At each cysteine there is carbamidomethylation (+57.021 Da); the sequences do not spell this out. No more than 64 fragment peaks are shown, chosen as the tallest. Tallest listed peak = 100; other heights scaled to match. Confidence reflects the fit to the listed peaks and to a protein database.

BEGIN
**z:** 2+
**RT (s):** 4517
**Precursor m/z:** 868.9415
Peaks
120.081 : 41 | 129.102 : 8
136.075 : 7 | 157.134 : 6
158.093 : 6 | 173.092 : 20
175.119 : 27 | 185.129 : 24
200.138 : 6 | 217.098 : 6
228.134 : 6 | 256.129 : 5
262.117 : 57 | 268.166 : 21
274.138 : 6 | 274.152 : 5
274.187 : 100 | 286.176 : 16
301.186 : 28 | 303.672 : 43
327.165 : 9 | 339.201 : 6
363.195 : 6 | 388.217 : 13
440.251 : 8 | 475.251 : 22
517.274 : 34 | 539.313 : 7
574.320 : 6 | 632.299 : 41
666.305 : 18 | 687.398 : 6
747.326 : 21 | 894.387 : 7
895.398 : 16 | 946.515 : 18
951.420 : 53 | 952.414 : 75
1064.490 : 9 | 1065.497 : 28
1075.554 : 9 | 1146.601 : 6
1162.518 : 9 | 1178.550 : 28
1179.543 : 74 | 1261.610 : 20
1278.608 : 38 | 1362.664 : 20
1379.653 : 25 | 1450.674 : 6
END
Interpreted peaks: 120.08 -> immonium F, 129.10 -> y1-18, 256.13 -> int VSS-18, 262.12 -> b2, 274.14 -> int VSS, 301.19 -> y3, 388.22 -> y4, 475.25 -> y5, 574.32 -> y6, 687.40 -> y7, 946.52 -> y10, 1075.55 -> y11, 1146.60 -> y12, 1261.61 -> y13, 1362.66 -> y14
Top candidate: FNLTDAETSAIVSSPGK
Estimated probability: 99%
Mods: none; Elemental formula: C75H121N19O28; Calculated monoisotopic mass: 1735.8628 Da; Precursor error: +3.2 ppm; Cleavages seen: 11 of 16; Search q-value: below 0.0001; Protein: Probable bifunctional oligoribonuclease and PAP phosphatase NrnA (nrnA, Q8DTN6); Position in protein: 227-243; Species: Streptococcus mutans; Stretches of unproven order: F1-N2, T8-A10, P15-K17
Likely also present: LATATVNLGFDDQDVR [z=2] - 175.12 -> y1, 185.13 -> b2, 274.19 -> y2, 286.18 -> b3, 517.27 -> y4, 632.30 -> y5, 747.33 -> y6, 894.39 -> y7, 1064.49 -> y9

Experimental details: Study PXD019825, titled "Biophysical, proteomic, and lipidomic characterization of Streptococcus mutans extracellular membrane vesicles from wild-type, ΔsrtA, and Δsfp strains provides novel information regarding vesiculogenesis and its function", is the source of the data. This sample is of Streptococcus mutans serotype C origin. Sample conditions: material: cytoplasmic membrane; medium: Terleckyj defined medium; genotype: wild type. The protease here was trypsin. Run on Q Exactive HF.